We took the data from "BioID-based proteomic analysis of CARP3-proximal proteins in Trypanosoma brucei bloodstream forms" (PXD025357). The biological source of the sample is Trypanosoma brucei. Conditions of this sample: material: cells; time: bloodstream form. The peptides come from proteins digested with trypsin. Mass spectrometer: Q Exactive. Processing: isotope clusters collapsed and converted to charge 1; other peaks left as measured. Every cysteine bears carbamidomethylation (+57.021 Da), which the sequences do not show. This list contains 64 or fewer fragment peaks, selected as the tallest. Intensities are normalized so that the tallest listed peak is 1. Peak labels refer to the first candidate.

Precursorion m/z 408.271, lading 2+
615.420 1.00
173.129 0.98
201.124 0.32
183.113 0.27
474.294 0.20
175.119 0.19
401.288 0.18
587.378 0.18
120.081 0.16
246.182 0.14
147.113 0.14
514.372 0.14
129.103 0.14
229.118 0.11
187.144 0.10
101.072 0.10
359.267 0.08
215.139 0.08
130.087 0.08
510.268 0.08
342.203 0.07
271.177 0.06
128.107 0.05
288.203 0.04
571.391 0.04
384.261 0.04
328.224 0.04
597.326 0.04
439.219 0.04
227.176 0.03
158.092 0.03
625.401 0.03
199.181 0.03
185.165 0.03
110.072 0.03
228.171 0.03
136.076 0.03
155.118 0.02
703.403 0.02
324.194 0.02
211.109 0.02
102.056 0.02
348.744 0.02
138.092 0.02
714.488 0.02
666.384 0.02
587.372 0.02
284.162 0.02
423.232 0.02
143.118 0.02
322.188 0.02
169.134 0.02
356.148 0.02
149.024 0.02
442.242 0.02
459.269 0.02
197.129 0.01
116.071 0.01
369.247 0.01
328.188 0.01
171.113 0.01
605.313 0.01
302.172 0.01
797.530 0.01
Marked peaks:
* 175.119 = y1 +R
* 288.203 = y2 +L
* 401.288 = y3 +I
* 514.372 = y4 +I
* 615.420 = y5 +T
* 714.488 = y6 +V
* 201.124 = b2 +TV
* 302.172 = b3 +T
* 158.092 = y1-NH3
* 271.177 = y2-NH3
* 384.261 = y3-NH3
* 348.744 = y6-H2O++
* 183.113 = b2-H2O
* 284.162 = b3-H2O
* 173.129 = a2
* 187.144 = int TI-CO
* 197.129 = int TI-H2O
* 199.181 = int II-CO
* 215.139 = int TI
* 227.176 = int II
* 328.224 = int TII
Candidate sequences:
1. TVTIILR (70%)
2. TVTLLLR (20%)
Leucine and isoleucine cannot be told apart here.
Observed mass: 814.527 Da